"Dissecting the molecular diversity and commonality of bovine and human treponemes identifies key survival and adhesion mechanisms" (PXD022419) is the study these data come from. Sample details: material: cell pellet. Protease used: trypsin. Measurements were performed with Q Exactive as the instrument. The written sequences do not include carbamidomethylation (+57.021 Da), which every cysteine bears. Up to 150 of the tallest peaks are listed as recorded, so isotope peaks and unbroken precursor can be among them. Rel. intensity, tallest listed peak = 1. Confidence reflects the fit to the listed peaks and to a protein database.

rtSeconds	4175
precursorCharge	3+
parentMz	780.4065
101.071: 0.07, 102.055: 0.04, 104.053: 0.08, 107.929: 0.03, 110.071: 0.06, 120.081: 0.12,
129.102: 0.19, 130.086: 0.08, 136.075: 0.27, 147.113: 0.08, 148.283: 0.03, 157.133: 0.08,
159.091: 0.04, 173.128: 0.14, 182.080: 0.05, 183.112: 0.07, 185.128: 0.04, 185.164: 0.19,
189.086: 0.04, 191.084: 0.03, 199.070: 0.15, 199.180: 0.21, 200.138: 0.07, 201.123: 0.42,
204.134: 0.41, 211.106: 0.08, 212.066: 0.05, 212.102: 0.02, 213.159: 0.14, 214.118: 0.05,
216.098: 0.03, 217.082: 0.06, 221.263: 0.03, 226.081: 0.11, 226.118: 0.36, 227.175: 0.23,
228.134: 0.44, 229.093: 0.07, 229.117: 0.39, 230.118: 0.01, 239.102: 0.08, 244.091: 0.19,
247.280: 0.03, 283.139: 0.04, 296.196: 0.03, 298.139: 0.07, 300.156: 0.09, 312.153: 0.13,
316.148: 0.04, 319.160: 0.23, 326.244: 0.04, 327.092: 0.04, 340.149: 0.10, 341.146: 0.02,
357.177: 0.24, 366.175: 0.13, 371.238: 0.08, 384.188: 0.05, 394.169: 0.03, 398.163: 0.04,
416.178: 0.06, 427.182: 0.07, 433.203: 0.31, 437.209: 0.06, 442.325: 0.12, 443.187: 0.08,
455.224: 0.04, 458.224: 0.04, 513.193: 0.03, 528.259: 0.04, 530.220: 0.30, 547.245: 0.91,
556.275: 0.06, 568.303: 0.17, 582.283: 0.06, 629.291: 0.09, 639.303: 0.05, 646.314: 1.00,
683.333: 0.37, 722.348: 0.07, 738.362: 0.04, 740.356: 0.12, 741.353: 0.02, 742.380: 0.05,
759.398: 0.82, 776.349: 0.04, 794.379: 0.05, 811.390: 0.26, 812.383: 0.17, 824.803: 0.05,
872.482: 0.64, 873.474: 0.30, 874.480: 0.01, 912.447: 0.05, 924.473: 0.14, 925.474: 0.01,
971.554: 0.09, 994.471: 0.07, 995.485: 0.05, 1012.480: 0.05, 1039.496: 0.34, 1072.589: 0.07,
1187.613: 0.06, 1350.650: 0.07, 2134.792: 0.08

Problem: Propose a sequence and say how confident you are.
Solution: INEPQGTAIDIDTVLLVNNDGK [almost certain]

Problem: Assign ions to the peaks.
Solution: 147.113 (y1) | 204.134 (y2) | 319.160 (y3) | 433.203 (y4) | 547.245 (y5) | 646.314 (y6) | 759.398 (y7) | 872.482 (y8) | 971.554 (y9) | 1072.589 (y10) | 1187.613 (y11) | 228.134 (b2) | 357.177 (b3) | 582.283 (b5) | 639.303 (b6) | 740.356 (b7) | 811.390 (b8) | 924.473 (b9) | 1039.496 (b10) | 129.102 (y1-H2O) | 130.086 (y1-NH3) | 416.178 (y4-NH3) | 530.220 (y5-NH3) | 629.291 (y6-NH3) | 742.380 (y7-NH3) | 211.106 (b2-NH3) | 340.149 (b3-NH3) | 722.348 (b7-H2O) | 1350.650 (b13-H2O) | 200.138 (a2) | 157.133 (int(AI-CO)) | 173.128 (int(TV-CO)) | 183.112 (int(TV-H2O)) | 185.128 (int(AI)) | 185.164 (int(VL-CO)) | 189.086 (int(DT-CO)) | 199.070 (int(DT-H2O)) | 199.180 (int(LL-CO)) | 201.123 (int(TV)) | 213.159 (int(VL)) | 214.118 (int(VN)) | 216.098 (int(NE-CO)) | 217.082 (int(DT)) | 226.081 (int(NE-H2O)) | 226.118 (int(PQ)) | 227.175 (int(LL)) | 229.093 (int(NN)) | 229.117 (int(ID)) | 244.091 (int(NE)) | 283.139 (int(PQG)) | 298.139 (int(DTV-H2O)) | 300.156 (int(AID)) | 316.148 (int(DTV)) | 326.244 (int(VLL)) | 341.146 (int(NEP)) | 384.188 (int(PQGT)) | 443.187 (int(VNND)) | 455.224 (int(PQGTA)) | 568.303 (int(PQGTAI)) | 101.071 (imm(Q)) | 102.055 (imm(E)) | 230.118 (int(ID) isotope) | 741.353 (b7 isotope) | 925.474 (b9 isotope)

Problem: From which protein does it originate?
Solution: Large ribosomal subunit protein bL21 (rplU, A0AA87NUY0, Treponema medium), residues 25 to 46.